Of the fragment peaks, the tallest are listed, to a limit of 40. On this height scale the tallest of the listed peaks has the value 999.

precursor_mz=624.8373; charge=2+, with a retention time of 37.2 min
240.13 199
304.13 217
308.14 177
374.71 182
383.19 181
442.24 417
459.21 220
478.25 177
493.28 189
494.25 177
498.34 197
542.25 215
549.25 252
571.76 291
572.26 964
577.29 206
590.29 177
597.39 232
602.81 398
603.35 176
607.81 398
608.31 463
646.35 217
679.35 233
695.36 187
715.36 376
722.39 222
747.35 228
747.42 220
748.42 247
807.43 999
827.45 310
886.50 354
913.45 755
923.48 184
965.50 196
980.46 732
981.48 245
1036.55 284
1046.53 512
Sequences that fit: not identified

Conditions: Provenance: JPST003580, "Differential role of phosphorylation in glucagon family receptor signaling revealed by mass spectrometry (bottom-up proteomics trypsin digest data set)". The sample is from Homo sapiens. The sample: strain: FreeStyle 293-F; material: cells; treatment: vehicle (DMSO); time: 10 min. Digested with trypsin.